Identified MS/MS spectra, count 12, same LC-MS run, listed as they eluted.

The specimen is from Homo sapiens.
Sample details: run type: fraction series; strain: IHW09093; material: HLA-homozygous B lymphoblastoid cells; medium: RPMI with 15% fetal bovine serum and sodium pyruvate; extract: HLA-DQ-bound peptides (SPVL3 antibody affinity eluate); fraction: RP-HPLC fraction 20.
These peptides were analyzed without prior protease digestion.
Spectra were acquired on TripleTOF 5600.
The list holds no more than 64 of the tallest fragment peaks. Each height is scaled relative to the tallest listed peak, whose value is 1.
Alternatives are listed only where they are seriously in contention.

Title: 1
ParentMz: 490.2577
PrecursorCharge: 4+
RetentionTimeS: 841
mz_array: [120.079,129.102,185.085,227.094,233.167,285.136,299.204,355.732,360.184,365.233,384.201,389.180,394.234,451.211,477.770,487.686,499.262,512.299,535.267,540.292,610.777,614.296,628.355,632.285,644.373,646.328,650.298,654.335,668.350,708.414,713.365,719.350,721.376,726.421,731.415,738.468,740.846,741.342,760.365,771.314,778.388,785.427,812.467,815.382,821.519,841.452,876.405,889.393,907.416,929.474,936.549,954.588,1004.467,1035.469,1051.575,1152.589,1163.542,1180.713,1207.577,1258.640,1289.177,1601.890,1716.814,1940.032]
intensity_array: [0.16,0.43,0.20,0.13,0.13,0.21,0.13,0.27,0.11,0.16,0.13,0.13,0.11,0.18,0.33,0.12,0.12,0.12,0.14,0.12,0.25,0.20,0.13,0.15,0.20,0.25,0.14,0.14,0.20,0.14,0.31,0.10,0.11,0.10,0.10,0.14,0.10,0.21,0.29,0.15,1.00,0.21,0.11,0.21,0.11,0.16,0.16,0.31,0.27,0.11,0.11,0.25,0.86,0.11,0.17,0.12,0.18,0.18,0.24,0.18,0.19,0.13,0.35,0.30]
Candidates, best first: {"LKVHFLTDPENEMKEK": "90%"}
Precursor error: +1.9 ppm; Matched intensity: 45%; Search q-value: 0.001; Order not shown by the fragments: L1-K2, V3-H4, F5-L6, T7-D8, N11-K16
Annotation: 778.39 [y6], 1004.47 [y8], 129.10 [y1-18], 1716.81 [y14], 477.77 [b8^2+], 889.39 [y7-18], 760.37 [y6-18], 907.42 [y7], 646.33 [y5-18], 610.78 [y10^2+], 1051.58 [b9], 365.23 [internal-KVH], 120.08 [imm. F], 738.47 [b6], 389.18 [internal-EMK], 384.20 [internal-VHF], 512.30 [internal-KVHF], 499.26 [internal-HFLT], 936.55 [b8-18], 821.52 [b7-18], 740.85 [y12^2+]

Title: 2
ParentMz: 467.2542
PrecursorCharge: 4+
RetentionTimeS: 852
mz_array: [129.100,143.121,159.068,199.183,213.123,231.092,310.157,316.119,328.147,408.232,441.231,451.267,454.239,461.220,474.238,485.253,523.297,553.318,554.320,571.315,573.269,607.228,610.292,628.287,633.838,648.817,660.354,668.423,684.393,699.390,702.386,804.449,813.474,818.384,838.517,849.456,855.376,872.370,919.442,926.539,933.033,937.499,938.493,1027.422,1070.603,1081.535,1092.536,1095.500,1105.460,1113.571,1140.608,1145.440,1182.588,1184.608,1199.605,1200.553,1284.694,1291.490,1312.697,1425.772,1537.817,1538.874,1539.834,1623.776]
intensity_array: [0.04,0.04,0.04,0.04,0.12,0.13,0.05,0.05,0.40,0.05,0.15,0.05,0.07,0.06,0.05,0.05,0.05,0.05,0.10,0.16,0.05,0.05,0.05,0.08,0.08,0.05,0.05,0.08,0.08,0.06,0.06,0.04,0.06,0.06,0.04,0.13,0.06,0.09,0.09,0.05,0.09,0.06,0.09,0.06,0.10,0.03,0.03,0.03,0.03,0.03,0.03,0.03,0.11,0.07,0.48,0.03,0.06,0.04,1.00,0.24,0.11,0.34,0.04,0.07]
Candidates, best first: {"KKDEPKSGEEALIIPPD": "99%"}
Precursor error: +5.1 ppm; Matched intensity: 53%; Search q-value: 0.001; Order not shown by the fragments: D3-K6, G8-A11, P16-D17
Annotation: 1312.70 [b12], 1199.61 [b11], 328.15 [y3], 1538.87 [b14], 1425.77 [b13], 441.23 [y4], 849.46 [y8-18], 231.09 [y2], 1182.59 [b11-17], 554.32 [y5], 1284.69 [a12], 813.47 [b7], 316.12 [internal-GEE], 129.10 [b2^2+], 1140.61 [y11]

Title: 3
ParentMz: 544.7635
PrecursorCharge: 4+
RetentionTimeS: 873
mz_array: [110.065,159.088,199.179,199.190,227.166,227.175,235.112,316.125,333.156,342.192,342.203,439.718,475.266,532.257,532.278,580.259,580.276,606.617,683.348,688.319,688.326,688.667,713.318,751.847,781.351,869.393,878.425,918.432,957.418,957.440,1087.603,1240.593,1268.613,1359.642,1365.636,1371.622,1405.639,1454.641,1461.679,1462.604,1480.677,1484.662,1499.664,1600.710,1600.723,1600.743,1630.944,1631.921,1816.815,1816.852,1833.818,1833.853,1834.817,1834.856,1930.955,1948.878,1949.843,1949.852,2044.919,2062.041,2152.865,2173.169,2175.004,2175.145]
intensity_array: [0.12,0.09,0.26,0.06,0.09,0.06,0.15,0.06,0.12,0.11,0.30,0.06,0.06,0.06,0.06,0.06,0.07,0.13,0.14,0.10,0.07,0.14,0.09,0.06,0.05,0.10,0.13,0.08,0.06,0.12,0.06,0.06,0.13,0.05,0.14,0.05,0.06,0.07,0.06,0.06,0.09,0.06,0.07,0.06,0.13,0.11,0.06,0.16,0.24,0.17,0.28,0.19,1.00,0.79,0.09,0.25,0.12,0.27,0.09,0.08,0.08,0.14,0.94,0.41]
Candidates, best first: {"LIDPHTQREEPFNEHWQ": "99%"}
Precursor error: +5.3 ppm; Matched intensity: 29%; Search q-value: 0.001; Order not shown by the fragments: R8-E10, P11-H15, W16-Q17
Annotation: 1834.82 [y14], 342.20 [b3], 1949.85 [y15], 199.18 [a2], 1816.82 [y14-18], 333.16 [y2], 869.39 [y13^2+], 688.32 [y16^3+], 2044.92 [y16-18], 1499.66 [y11], 316.13 [y2-17], 227.18 [b2], 957.42 [y7], 1600.71 [y12], 1371.62 [y10]

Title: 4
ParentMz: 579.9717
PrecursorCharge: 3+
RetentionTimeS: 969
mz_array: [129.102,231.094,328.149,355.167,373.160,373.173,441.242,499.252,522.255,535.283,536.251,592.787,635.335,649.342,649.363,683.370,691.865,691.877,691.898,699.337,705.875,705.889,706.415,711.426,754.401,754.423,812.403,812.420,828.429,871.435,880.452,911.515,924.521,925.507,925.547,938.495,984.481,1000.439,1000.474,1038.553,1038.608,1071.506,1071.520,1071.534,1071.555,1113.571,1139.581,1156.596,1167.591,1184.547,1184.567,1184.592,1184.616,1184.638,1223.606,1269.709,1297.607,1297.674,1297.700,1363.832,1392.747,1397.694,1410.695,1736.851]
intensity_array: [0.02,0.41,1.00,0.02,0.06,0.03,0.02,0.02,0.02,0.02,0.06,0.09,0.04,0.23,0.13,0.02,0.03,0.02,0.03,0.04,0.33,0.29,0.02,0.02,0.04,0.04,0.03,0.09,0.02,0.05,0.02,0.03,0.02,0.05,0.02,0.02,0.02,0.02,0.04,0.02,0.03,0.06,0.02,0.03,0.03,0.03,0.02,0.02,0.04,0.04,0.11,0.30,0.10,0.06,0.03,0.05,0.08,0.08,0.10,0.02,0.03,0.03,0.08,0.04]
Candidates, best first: {"KDEPKSGEEALIIPPD": "99%"}
Precursor error: +5.8 ppm; Matched intensity: 56%; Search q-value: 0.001; Order not shown by the fragments: K1-E3, P4-E8, P15-D16
Annotation: 328.15 [y3], 231.09 [y2], 705.88 [b13^2+], 649.34 [b12^2+], 1184.57 [b11], 592.79 [b11^2+], 1297.67 [b12], 1410.70 [b13], 536.25 [b10^2+], 1071.51 [b10], 871.44 [b8], 1000.47 [b9], 1167.59 [b11-17], 754.40 [b14^2+], 1392.75 [b13-18], 373.17 [b3], 1156.60 [a11], 499.25 [internal-PKSGE], 355.17 [b3-18], 683.37 [y13^2+], 441.24 [y4]

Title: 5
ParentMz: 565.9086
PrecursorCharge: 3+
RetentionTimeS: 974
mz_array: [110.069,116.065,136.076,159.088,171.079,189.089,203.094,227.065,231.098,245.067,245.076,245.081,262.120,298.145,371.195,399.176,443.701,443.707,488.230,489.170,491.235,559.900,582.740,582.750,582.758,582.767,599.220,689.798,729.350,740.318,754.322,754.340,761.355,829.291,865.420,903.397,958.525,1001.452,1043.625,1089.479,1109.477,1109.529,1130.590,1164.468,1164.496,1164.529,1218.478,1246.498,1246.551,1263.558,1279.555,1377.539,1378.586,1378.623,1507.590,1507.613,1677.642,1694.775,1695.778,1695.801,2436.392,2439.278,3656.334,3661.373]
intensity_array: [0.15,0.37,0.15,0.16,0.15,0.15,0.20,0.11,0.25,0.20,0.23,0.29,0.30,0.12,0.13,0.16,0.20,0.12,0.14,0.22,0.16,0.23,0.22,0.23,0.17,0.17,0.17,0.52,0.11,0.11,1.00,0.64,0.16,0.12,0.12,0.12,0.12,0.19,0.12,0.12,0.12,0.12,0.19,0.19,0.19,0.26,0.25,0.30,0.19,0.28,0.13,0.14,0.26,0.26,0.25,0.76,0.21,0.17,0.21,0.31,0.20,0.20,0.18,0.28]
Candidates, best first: {"STEDVYDCRVEHWG": "99%"}
Precursor error: +2.6 ppm; Matched intensity: 36%; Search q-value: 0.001; Order not shown by the fragments: S1-T2, Y6-D7, C8-E11, W13-G14
Annotation: 754.32 [y12^2+], 1507.61 [y12], 689.80 [y11^2+], 262.12 [y2], 1263.56 [y10], 1378.59 [y11], 582.75 [y9^2+], 559.90 [prec-18^3+], 443.70 [y7^2+], 1246.55 [y10-17], 1164.50 [y9], 399.18 [y3], 110.07 [imm. H], 189.09 [b2], 171.08 [b2-18], 136.08 [imm. Y], 488.23 [internal-CRVE], 1279.56 [b11-18]

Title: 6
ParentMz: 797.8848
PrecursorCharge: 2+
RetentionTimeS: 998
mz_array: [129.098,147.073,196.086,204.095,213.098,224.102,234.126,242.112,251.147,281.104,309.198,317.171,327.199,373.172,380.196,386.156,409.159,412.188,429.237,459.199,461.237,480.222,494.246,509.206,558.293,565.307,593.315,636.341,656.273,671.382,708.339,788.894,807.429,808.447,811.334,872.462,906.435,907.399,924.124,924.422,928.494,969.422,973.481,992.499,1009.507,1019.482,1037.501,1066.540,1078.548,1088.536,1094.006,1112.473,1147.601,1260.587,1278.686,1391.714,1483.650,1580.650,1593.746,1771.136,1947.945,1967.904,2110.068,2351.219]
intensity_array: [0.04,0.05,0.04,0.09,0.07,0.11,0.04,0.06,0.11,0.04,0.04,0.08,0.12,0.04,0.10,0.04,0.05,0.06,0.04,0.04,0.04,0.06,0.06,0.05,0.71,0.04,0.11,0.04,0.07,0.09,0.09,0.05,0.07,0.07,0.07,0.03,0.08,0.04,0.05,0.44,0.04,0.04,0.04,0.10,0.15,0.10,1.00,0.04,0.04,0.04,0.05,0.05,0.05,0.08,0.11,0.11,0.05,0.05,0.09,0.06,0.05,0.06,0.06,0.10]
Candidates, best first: {"IHENVDTDLPGSLGQ": "99%"}
Precursor error: -5.3 ppm; Matched intensity: 64%; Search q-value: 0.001; Order not shown by the fragments: I1-H2, T7-D8, G11-S12
Annotation: 1037.50 [b9], 558.29 [y6], 924.42 [b8], 1009.51 [a9], 251.15 [b2], 224.10 [internal-PGS-18], 1391.71 [b13], 593.32 [b5], 1019.48 [b9-18], 380.20 [b3], 204.10 [y2], 708.34 [b6], 671.38 [y7], 1260.59 [b12-18], 906.44 [b8-18], 317.17 [y3], 494.25 [b4], 480.22 [internal-HENV], 242.11 [internal-PGS], 147.07 [y1], 788.89 [prec-18^2+], 565.31 [a5], 461.24 [y5], 907.40 [b8-17]

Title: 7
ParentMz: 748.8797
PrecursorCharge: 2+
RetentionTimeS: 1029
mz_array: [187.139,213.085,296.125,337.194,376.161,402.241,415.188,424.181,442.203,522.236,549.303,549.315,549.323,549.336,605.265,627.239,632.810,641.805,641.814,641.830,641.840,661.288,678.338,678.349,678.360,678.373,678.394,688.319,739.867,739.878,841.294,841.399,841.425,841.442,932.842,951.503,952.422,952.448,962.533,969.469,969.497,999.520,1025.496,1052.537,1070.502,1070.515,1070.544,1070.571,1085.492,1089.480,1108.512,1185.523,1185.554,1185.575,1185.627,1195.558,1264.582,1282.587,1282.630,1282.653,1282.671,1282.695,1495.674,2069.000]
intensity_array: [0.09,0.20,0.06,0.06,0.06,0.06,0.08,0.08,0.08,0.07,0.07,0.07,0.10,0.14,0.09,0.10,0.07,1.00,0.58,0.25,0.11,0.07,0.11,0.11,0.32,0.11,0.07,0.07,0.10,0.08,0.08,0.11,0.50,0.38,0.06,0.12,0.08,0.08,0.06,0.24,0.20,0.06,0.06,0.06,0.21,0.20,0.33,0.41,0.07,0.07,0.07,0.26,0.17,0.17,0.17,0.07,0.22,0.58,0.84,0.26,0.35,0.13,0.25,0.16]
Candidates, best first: {"LTPDTQYEFQVR": "99%"}
Precursor error: +9.4 ppm; Matched intensity: 34%; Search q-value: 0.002; Order not shown by the fragments: L1-T2, Q10-R12
Annotation: 641.81 [y10^2+], 1282.59 [y10], 841.43 [y6], 678.36 [y5], 969.47 [y7], 1264.58 [y10-18], 1070.52 [y8], 1185.55 [y9], 951.50 [y7-18], 739.87 [prec-18^2+], 187.14 [a2], 415.19 [internal-TPDT], 952.45 [y7-17], 632.81 [y10-18^2+], 549.32 [y4], 402.24 [y3], 1052.54 [y8-18]

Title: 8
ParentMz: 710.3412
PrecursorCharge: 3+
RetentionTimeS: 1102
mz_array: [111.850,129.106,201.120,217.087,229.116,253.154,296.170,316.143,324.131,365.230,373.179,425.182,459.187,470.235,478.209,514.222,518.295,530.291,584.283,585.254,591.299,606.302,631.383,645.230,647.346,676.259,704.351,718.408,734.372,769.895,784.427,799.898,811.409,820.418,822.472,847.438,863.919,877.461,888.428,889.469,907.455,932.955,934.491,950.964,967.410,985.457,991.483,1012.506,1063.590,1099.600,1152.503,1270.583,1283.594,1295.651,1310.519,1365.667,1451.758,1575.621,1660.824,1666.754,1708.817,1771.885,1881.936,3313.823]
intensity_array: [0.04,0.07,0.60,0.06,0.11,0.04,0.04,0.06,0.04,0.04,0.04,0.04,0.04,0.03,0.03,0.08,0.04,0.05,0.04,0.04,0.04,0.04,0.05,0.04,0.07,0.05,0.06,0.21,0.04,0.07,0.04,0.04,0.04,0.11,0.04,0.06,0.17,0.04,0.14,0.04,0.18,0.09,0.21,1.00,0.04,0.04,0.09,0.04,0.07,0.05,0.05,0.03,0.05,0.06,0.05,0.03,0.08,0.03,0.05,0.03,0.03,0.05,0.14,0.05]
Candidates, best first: {"DISSSTSRTMESESLRTLE": "99%"}
Precursor error: +3.0 ppm; Matched intensity: 60%; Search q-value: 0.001; Order not shown by the fragments: D1-I2, T9-E11, R16-L18
Annotation: 950.96 [y17^2+], 201.12 [a2], 934.49 [y8], 718.41 [y6], 907.46 [y16^2+], 863.92 [y15^2+], 820.42 [y14^2+], 229.12 [b2], 991.48 [b18^2+], 1451.76 [y12], 769.90 [y13^2+], 1295.65 [y11], 217.09 [internal-ES], 316.14 [b3], 847.44 [y7], 704.35 [prec-18^3+], 631.38 [y5], 811.41 [y14-18^2+], 518.30 [y4], 1708.82 [y15-18]

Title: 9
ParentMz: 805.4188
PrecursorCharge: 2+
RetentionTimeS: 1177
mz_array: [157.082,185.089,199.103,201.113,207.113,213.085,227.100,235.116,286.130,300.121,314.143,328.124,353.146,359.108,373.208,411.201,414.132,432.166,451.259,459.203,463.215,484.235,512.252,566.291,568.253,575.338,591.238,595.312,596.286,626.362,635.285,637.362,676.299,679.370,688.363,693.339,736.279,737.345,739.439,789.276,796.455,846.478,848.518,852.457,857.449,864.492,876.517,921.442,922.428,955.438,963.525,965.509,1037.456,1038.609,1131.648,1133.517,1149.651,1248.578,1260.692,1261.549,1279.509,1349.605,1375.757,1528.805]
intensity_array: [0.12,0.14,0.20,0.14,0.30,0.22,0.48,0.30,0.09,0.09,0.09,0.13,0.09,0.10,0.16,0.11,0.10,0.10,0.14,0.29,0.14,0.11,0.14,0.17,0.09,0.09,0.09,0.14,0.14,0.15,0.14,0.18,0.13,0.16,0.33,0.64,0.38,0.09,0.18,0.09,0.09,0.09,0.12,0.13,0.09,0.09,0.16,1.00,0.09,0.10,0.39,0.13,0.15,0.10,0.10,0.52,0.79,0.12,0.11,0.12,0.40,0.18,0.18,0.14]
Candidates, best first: {"YAPEPSTVQILHSPA": "90%"}
Precursor error: +5.1 ppm; Matched intensity: 28%; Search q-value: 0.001; Order not shown by the fragments: Y1-A2, P3-E4, P5-S6, V8-Q9, H12-A15
Annotation: 1149.65 [y11], 688.36 [y13^2+], 235.12 [b2], 207.11 [a2], 1375.76 [y13], 637.36 [y6], 566.29 [y11-18^2+], 679.37 [y13-18^2+], 626.36 [internal-PSTVQI], 965.51 [y9], 411.20 [y4], 1260.69 [y12-18], 1131.65 [y11-18], 955.44 [b9-18], 864.49 [y8], 846.48 [y8-18], 314.14 [b3-18], 575.34 [y11^2+]

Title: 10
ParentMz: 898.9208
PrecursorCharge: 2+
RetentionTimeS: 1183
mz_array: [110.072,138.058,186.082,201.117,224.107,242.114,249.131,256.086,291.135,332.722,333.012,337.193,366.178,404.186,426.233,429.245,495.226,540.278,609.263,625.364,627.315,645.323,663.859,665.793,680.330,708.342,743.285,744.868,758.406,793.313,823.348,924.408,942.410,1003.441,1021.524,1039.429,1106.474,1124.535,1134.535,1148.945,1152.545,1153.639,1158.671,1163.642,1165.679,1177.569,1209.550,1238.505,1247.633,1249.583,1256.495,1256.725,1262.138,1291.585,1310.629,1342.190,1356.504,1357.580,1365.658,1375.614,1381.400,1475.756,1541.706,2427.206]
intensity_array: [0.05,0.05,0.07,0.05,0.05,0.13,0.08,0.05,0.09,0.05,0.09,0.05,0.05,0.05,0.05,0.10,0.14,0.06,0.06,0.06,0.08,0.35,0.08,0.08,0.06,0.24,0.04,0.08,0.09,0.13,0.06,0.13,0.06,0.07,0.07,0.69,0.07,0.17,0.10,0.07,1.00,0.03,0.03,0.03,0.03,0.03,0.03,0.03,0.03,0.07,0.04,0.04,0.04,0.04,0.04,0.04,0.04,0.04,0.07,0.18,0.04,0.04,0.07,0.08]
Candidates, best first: {"DIHENVDTDLPGSLGQS": "99%"}
Precursor error: +2.6 ppm; Matched intensity: 64%; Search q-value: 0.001; Order not shown by the fragments: D1-H3, G12-L14, G15-S17
Annotation: 1152.55 [b10], 1039.43 [b9], 645.32 [y7], 708.34 [b6], 1375.61 [b13-18], 1124.54 [a10], 495.23 [b4], 242.11 [internal-PGS], 924.41 [b8], 1134.54 [b10-18], 291.14 [y3], 758.41 [y8], 744.87 [b14-18^2+], 627.32 [y7-18], 1249.58 [b11], 823.35 [b7], 680.33 [a6], 609.26 [b5], 540.28 [internal-PGSLGQ], 366.18 [b3], 224.11 [internal-PGS-18], 201.12 [a2], 110.07 [imm. H]

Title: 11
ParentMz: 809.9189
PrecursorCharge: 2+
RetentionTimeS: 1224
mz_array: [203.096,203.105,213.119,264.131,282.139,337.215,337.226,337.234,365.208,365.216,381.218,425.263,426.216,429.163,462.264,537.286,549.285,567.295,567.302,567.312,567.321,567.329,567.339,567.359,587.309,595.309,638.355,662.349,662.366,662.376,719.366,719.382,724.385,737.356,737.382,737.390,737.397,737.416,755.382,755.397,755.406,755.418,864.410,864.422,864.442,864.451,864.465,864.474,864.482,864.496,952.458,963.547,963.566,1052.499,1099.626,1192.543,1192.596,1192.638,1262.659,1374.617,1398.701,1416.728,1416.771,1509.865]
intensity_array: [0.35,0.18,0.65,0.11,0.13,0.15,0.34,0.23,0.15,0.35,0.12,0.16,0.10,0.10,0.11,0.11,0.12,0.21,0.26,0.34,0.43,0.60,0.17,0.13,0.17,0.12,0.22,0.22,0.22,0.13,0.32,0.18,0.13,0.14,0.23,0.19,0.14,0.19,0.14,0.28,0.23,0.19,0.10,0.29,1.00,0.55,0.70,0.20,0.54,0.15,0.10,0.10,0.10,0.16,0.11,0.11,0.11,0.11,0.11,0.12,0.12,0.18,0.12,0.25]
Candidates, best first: {"TSPAPTTVPEAPGPLPS": "90%"}
Precursor error: -1.1 ppm; Matched intensity: 25%; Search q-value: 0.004; Order not shown by the fragments: T1-A4, P5-T7, P9-E10, P12-L15, P16-S17
Annotation: 864.44 [y9], 365.22 [internal-PGPL], 567.31 [y6], 755.40 [b8], 737.38 [b8-18], 638.36 [y7], 1416.73 [b15], 203.11 [y2], 1052.50 [b11], 1398.70 [b15-18], 549.29 [y6-18], 1262.66 [y13], 537.29 [b6-18], 462.26 [internal-PGPLP], 963.55 [y10]

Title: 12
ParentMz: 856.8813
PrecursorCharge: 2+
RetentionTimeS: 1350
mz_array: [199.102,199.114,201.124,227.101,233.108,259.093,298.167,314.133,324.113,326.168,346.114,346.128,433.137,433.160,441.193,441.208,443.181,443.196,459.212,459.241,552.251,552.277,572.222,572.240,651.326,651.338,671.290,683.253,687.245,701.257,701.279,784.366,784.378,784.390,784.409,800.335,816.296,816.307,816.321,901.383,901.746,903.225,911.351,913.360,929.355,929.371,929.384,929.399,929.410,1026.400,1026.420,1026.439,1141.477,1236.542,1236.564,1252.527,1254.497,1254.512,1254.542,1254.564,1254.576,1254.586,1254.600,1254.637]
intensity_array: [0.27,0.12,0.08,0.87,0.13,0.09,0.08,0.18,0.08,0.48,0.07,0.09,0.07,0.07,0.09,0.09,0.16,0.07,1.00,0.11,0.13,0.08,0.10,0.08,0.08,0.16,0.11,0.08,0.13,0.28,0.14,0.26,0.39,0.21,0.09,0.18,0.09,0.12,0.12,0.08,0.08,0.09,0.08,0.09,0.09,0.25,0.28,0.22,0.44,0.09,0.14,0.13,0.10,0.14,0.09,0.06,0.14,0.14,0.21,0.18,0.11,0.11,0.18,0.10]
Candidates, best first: {"IDPESEEEPDLPEVD": "99%"}
Precursor error: +9.8 ppm; Matched intensity: 42%; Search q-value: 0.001; Order not shown by the fragments: I1-P3, E4-E6, P12-E13, V14-D15
Annotation: 459.21 [y4], 326.17 [b3], 784.38 [y7], 701.26 [internal-PESEEE], 929.37 [b8], 1254.54 [b11], 314.13 [internal-PES], 800.34 [b7], 651.34 [internal-PDLPEV], 443.18 [internal-PESE], 1236.54 [b11-18], 1026.42 [b9], 233.11 [y2], 671.29 [b6], 572.22 [internal-PESEE], 1141.48 [b10], 441.19 [y4-18], 346.13 [internal-ESE], 201.12 [a2], 911.35 [b8-18], 901.38 [a8], 298.17 [a3]